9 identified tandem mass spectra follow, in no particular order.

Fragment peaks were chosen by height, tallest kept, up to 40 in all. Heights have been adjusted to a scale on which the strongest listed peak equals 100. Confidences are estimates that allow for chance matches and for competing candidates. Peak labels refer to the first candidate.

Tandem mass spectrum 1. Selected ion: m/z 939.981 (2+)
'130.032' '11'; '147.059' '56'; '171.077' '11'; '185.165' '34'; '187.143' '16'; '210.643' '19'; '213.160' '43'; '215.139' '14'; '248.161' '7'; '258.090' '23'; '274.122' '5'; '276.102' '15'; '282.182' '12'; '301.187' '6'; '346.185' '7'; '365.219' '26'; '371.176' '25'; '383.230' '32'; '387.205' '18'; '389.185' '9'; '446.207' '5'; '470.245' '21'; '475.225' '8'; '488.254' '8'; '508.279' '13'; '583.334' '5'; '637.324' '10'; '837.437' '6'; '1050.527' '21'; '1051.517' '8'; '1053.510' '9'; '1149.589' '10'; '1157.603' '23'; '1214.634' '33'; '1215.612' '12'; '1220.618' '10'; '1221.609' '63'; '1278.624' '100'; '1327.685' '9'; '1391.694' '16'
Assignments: y_2 = 248.161, y_4 = 508.279, y_5 = 637.324, y_7 = 837.437, y_9 = 1053.510, y_11 = 1221.609, y_12 = 1278.624, y_13 = 1391.694, b_2 = 213.160, b_3 = 387.205, b_4 = 488.254, y_8-NH3++ = 475.225, y_11-CH4SO = 1157.603, b_4-H2O = 470.245, b_5-H2O = 583.334, a_2 = 185.165, int. TI-CO = 187.143, int. TI = 215.139, int. C[+71.0371]T-H2O = 258.090, int. VC[+71.0371] = 274.122, int. C[+71.0371]T = 276.102, int. C[+71.0371]TI-H2O = 371.176, int. C[+71.0371]TI = 389.185, int. C[+71.0371]TIG = 446.207
Call: IVC[+71.0371]TIGPASESIEM[+15.9949]LTK [90%]

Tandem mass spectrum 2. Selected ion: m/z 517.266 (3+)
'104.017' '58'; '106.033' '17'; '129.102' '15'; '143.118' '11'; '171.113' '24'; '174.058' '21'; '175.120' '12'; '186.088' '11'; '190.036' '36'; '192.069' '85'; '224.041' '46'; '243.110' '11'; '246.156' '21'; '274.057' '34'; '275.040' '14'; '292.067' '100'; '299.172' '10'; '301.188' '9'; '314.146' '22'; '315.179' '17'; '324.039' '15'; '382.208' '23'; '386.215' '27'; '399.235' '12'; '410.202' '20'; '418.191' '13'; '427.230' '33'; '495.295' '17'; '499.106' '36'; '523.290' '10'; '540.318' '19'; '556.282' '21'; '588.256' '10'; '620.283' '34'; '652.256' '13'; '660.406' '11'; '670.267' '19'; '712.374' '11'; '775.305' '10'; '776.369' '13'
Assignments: y_1 = 175.120, y_2 = 246.156, b_2 = 186.088, b_3 = 299.172
Call: ANIAENVKM[Oxidation]GM[Oxidation]IAR [90%]
Theoretical neutral mass: 1548.7752 Da; Share of listed intensity explained: 6%; Order taken from the database: A1-N2, A4-I12

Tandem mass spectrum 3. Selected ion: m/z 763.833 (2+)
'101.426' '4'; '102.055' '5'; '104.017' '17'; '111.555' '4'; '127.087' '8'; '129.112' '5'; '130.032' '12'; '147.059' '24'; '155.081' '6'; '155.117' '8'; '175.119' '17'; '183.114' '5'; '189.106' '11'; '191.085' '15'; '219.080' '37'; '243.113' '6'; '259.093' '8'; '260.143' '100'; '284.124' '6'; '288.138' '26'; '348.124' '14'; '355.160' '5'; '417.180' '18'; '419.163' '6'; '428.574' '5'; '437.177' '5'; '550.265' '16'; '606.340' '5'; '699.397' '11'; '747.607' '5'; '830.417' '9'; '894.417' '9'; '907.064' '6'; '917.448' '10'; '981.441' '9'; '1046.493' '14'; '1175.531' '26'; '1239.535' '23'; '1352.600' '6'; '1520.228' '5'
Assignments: y_1 = 175.119, y_3 = 437.177, y_4 = 550.265, y_7 = 894.417, y_8 = 981.441, y_10 = 1239.535, b_2 = 288.138, b_3 = 417.180, y_7-CH4SO = 830.417, y_8-CH4SO = 917.448, y_9-CH4SO = 1046.493, y_10-CH4SO = 1175.531, a_1 = 147.059, a_2 = 260.143, int. SM-CO = 191.085, int. SM = 219.080, int. EE = 259.093, int. ESM = 348.124, imm E = 102.055, imm R = 129.112
Call: C[+71.0371]LEESMNVIM[+15.9949]DR [90%]

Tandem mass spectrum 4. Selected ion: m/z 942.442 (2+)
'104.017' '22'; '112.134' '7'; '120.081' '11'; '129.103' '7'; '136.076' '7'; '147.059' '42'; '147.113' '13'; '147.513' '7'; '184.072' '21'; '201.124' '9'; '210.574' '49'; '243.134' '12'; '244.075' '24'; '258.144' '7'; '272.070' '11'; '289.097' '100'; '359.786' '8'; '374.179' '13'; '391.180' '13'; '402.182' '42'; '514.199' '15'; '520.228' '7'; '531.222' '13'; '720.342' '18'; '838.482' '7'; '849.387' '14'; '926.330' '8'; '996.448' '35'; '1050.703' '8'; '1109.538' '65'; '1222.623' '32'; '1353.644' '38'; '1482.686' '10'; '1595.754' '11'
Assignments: y_1 = 147.113, y_3 = 391.180, y_4 = 520.228, y_6 = 720.342, y_7 = 849.387, y_8 = 996.448, y_9 = 1109.538, y_10 = 1222.623, y_11 = 1353.644, y_12 = 1482.686, b_2 = 289.097, b_3 = 402.182, b_4 = 531.222, y_1-H2O = 129.103, y_2-H2O = 258.144, b_2-NH3 = 272.070, b_4-NH3 = 514.199, a_1 = 147.059, a_3 = 374.179, int. SL = 201.124, int. LE = 243.134, imm F = 120.081
Call: C[+71.0371]NLEMILFESLEDEK [90%]

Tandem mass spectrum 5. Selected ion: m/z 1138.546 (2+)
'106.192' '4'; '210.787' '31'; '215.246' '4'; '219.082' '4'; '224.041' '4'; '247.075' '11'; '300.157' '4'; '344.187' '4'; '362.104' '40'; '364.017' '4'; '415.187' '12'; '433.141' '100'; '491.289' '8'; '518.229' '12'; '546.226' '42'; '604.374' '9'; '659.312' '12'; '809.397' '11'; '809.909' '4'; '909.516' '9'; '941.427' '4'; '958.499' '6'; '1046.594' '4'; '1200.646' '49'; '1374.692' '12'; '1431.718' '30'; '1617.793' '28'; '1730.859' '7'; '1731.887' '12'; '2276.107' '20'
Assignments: y_5 = 491.289, y_6 = 604.374, y_9 = 909.516, y_12 = 1200.646, y_13 = 1374.692, y_14 = 1431.718, y_15 = 1617.793, y_15++ = 809.397, y_16 = 1730.859, b_2 = 247.075, b_3 = 362.104, b_4 = 433.141, b_5 = 546.226, b_6 = 659.312, a_2 = 219.082, a_5 = 518.229, p = 2276.107, int. DAI = 300.157
Call: DMDAIIWGC[+71.0371]PGHFGTISSGLK [90%]

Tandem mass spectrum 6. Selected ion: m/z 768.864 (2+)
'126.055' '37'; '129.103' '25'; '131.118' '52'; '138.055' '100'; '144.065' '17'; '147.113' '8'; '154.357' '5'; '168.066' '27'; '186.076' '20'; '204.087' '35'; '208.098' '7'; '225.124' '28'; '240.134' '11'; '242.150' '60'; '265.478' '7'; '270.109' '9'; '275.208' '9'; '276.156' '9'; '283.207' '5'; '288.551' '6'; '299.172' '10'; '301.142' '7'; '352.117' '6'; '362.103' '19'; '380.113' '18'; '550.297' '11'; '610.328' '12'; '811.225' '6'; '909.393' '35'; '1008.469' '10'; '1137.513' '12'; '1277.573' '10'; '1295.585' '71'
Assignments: y_1 = 147.113, y_2 = 275.208, y_7 = 909.393, y_8 = 1008.469, y_9 = 1137.513, y_11 = 1295.585, b_2 = 242.150, b_3 = 299.172, y_1-H2O = 129.103, y_11-H2O = 1277.573, b_2-NH3 = 225.124, b_6-H2O = 610.328
Call: LQGTEVSC[+71.0371]EDEKK [90%]

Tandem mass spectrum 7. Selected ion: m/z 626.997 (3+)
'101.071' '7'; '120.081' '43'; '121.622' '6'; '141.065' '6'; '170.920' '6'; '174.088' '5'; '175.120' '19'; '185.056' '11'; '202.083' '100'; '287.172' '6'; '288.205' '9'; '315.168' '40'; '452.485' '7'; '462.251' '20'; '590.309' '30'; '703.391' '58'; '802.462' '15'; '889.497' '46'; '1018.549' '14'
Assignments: y_1 = 175.120, y_2 = 288.205, y_3 = 462.251, y_4 = 590.309, y_5 = 703.391, y_6 = 802.462, y_7 = 889.497, b_2 = 202.083, b_3 = 315.168, b_2-NH3 = 185.056, a_2 = 174.088, a_3 = 287.172, imm Q = 101.071, imm F = 120.081
Call: SNILGTEFQSVLQC[+71.0371]IR [90%]

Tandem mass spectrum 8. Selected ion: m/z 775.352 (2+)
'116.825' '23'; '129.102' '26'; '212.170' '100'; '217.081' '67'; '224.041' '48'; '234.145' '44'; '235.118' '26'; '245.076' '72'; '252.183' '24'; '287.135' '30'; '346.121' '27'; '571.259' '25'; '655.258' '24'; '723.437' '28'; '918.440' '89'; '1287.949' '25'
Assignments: y_2 = 234.145, y_4 = 571.259, y_7 = 918.440, b_2 = 245.076, b_3 = 346.121, y_1-H2O = 129.102, a_2 = 217.081, int. PH = 235.118, int. TGQ = 287.135
Call: DETGQTPHLC[+71.0371]YSK [90%]

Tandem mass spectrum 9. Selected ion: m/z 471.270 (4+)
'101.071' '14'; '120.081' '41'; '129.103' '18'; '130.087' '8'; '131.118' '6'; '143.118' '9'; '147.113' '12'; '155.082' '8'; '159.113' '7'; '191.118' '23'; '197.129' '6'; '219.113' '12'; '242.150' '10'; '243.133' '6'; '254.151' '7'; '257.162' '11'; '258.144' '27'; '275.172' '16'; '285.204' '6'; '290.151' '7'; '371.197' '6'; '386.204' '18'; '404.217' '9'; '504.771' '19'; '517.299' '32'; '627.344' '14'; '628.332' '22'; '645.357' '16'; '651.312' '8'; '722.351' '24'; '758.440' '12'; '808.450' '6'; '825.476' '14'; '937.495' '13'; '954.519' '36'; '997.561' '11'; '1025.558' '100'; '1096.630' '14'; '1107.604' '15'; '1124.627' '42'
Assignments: y_1 = 147.113, y_2 = 275.172, y_3 = 404.217, y_4 = 517.299, y_5 = 645.357, y_6 = 758.440, b_2 = 285.204, b_7 = 825.476, b_8 = 954.519, b_9 = 1025.558, b_10 = 1124.627, y_1-H2O = 129.103, y_1-NH3 = 130.087, y_2-H2O = 257.162, y_2-NH3 = 258.144, y_3-H2O = 386.204, y_5-H2O = 627.344, y_5-NH3 = 628.332, b_7-NH3 = 808.450, b_8-NH3 = 937.495, b_9-NH3++ = 504.771, b_10-NH3 = 1107.604, a_9 = 997.561, a_10 = 1096.630, int. PG = 155.082, int. LQ = 242.150, int. LE = 243.133, int. PGV = 254.151, imm Q = 101.071
Call: KRPGVC[+71.0371]LEAVLQLEQK [90%]

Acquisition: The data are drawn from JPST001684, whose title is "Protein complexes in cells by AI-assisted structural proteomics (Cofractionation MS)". organism=Bacillus subtilis subsp. subtilis str. 168. The proteins had been digested by trypsin. Instrument used: Q Exactive.